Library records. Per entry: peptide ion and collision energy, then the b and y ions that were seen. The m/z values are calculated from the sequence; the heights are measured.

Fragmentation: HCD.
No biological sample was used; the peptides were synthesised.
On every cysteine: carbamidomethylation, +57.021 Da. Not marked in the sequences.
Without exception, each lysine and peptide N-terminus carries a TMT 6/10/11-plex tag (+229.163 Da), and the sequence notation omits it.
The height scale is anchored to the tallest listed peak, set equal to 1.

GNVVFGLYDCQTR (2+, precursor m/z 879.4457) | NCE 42
1258.589 -> I=0.07 (y10) / 1194.636 -> I=0.03 (b9) / 1159.520 -> I=0.13 (y9) / 1012.452 -> I=0.07 (y8) / 916.545 -> I=0.13 (b7)
842.346 -> I=0.08 (y6) / 803.461 -> I=0.43 (b6) / 746.440 -> I=0.23 (b5) / 679.283 -> I=0.05 (y5) / 599.371 -> I=0.60 (b4)
564.256 -> I=0.96 (y4) / 500.303 -> I=0.83 (b3) / 404.225 -> I=0.07 (y3) / 401.235 -> I=1.00 (b2) / 287.192 -> I=0.33 (b1)
276.167 -> I=0.11 (y2) / 175.119 -> I=0.72 (y1)

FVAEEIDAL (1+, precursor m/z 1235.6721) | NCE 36
1104.578 -> I=0.03 (b8) / 1033.540 -> I=0.30 (b7) / 918.513 -> I=0.08 (b6) / 805.429 -> I=0.64 (b5) / 676.387 -> I=0.64 (b4)
547.344 -> I=0.49 (b3) / 476.307 -> I=0.71 (b2) / 377.239 -> I=1.00 (b1)

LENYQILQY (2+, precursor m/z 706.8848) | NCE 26
1231.688 -> I=0.02 (b8) / 1103.630 -> I=0.61 (b7) / 990.546 -> I=0.93 (b6) / 877.462 -> I=1.00 (b5) / 749.403 -> I=0.15 (b4)
586.340 -> I=0.18 (b3) / 472.297 -> I=0.03 (b2) / 423.224 -> I=0.06 (y3) / 343.254 -> I=0.01 (b1) / 310.140 -> I=0.16 (y2)
182.081 -> I=0.03 (y1)

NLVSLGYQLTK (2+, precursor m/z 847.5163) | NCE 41
1237.735 -> I=0.04 (y9) / 1138.667 -> I=0.14 (y8) / 1104.625 -> I=0.09 (b8) / 1051.635 -> I=0.08 (y7) / 976.567 -> I=0.12 (b7)
938.551 -> I=0.17 (y6) / 881.529 -> I=0.09 (y5) / 813.503 -> I=0.27 (b6) / 756.482 -> I=0.12 (b5) / 718.466 -> I=0.13 (y4)
643.398 -> I=0.42 (b4) / 590.407 -> I=0.19 (y3) / 556.366 -> I=0.54 (b3) / 477.323 -> I=0.34 (y2) / 457.297 -> I=0.78 (b2)
376.276 -> I=0.60 (y1) / 344.213 -> I=1.00 (b1)

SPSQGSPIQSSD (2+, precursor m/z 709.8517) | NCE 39
1111.594 -> I=0.08 (b9) / 983.536 -> I=0.26 (b8) / 870.452 -> I=0.06 (b7) / 773.399 -> I=1.00 (b6) / 686.367 -> I=0.32 (b5)
646.304 -> I=0.05 (y6) / 629.346 -> I=0.22 (b4) / 501.287 -> I=0.14 (b3) / 436.167 -> I=0.06 (y4) / 317.202 -> I=0.29 (b1)
308.109 -> I=0.06 (y3) / 221.077 -> I=0.19 (y2) / 134.045 -> I=0.06 (y1)

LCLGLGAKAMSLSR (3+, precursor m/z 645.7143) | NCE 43
1319.767 -> I=0.08 (y11) / 1149.661 -> I=0.12 (y9) / 914.533 -> I=0.10 (b7) / 881.012 -> I=0.17 (b13^2) / 843.496 -> I=0.14 (b6)
796.944 -> I=0.31 (y13^2) / 786.474 -> I=0.14 (b5) / 780.954 -> I=0.21 (b11^2) / 737.438 -> I=0.23 (b10^2) / 716.929 -> I=0.17 (y12^2)
673.390 -> I=0.56 (b4) / 671.918 -> I=0.26 (b9^2) / 664.345 -> I=0.15 (y6) / 660.387 -> I=0.24 (y11^2) / 636.399 -> I=0.31 (b8^2)
631.876 -> I=0.08 (y10^2) / 616.369 -> I=0.19 (b3) / 593.308 -> I=0.14 (y5) / 575.334 -> I=0.16 (y9^2) / 503.285 -> I=0.59 (b2)
462.267 -> I=0.12 (y4) / 375.235 -> I=0.05 (y3) / 343.254 -> I=0.79 (b1) / 262.151 -> I=0.15 (y2) / 175.119 -> I=1.00 (y1)

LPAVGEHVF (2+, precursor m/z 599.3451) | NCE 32
933.536 -> I=0.04 (b7) / 855.436 -> I=0.04 (y8) / 796.477 -> I=0.64 (b6) / 667.434 -> I=0.09 (b5) / 610.413 -> I=0.09 (b4)
588.278 -> I=0.01 (y5) / 516.806 -> I=0.16 (b8^2) / 511.344 -> I=0.05 (b3) / 467.271 -> I=1.00 (b7^2) / 402.214 -> I=0.05 (y3)
343.254 -> I=0.11 (b1) / 265.155 -> I=0.02 (y2)

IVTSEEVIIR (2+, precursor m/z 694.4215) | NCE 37
1100.640 -> I=0.26 (b8) / 1045.589 -> I=0.82 (y9) / 987.556 -> I=0.75 (b7) / 946.520 -> I=0.46 (y8) / 888.488 -> I=0.96 (b6)
845.473 -> I=0.16 (y7) / 759.445 -> I=0.35 (b5) / 630.402 -> I=0.15 (b4) / 629.398 -> I=0.25 (y5) / 543.370 -> I=0.18 (b3)
500.355 -> I=0.38 (y4) / 442.323 -> I=0.30 (b2) / 401.287 -> I=0.06 (y3) / 343.254 -> I=0.69 (b1) / 288.203 -> I=0.10 (y2)
175.119 -> I=1.00 (y1)

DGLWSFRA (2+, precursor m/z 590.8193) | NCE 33
935.482 -> I=0.19 (b6) / 836.441 -> I=1.00 (y7) / 788.414 -> I=0.73 (b5) / 701.382 -> I=0.65 (b4) / 666.336 -> I=0.16 (y5)
546.295 -> I=0.68 (b7^2) / 515.303 -> I=0.75 (b3) / 480.257 -> I=0.17 (y4) / 402.219 -> I=0.18 (b2) / 393.224 -> I=0.13 (y3)
345.197 -> I=0.62 (b1) / 246.156 -> I=0.10 (y2)

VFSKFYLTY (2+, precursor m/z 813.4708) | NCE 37
1343.813 -> I=0.01 (b7) / 1297.703 -> I=0.12 (y8) / 1230.729 -> I=0.03 (b6) / 1150.635 -> I=0.05 (y7) / 1067.665 -> I=0.04 (b5)
1063.603 -> I=0.04 (y6) / 920.597 -> I=0.03 (b4) / 722.934 -> I=0.18 (b8^2) / 672.410 -> I=0.45 (b7^2) / 615.868 -> I=1.00 (b6^2)
563.339 -> I=0.11 (b3) / 534.336 -> I=0.63 (b5^2) / 476.307 -> I=0.18 (b2) / 460.802 -> I=0.29 (b4^2) / 329.239 -> I=0.41 (b1)
283.129 -> I=0.07 (y2) / 182.081 -> I=0.05 (y1)

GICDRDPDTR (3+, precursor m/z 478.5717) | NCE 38
675.333 -> I=0.06 (b4) / 630.298 -> I=0.01 (b9^2) / 603.273 -> I=0.01 (y5) / 579.774 -> I=0.53 (b8^2) / 560.306 -> I=0.03 (b3)
522.261 -> I=0.02 (b7^2) / 488.246 -> I=0.15 (y4) / 473.734 -> I=0.29 (b6^2) / 416.221 -> I=0.06 (b5^2) / 400.276 -> I=0.07 (b2)
391.194 -> I=0.01 (y3) / 380.191 -> I=0.03 (y6^2) / 287.192 -> I=0.03 (b1) / 276.167 -> I=1.00 (y2) / 244.627 -> I=0.02 (y4^2)
175.119 -> I=0.10 (y1)

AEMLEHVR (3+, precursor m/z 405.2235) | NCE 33
803.417 -> I=0.08 (b5) / 784.413 -> I=0.02 (y6) / 674.374 -> I=0.16 (b4) / 653.373 -> I=0.15 (y5) / 561.290 -> I=0.71 (b3)
540.289 -> I=0.51 (y4) / 470.742 -> I=0.02 (b6^2) / 430.250 -> I=1.00 (b2) / 411.246 -> I=0.56 (y3) / 392.710 -> I=0.01 (y6^2)
327.190 -> I=0.03 (y5^2) / 301.207 -> I=0.14 (b1) / 274.187 -> I=0.23 (y2) / 270.648 -> I=0.03 (y4^2) / 206.127 -> I=0.25 (y3^2)
175.119 -> I=0.26 (y1)

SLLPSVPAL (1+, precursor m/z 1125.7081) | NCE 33
994.613 -> I=0.03 (b8) / 826.524 -> I=0.42 (b6) / 727.455 -> I=0.42 (b5) / 696.429 -> I=0.01 (y7) / 640.423 -> I=0.04 (b4)
583.345 -> I=0.06 (y6) / 543.370 -> I=1.00 (b3) / 430.286 -> I=0.48 (b2) / 399.260 -> I=0.01 (y4) / 317.202 -> I=0.11 (b1)
300.192 -> I=0.20 (y3)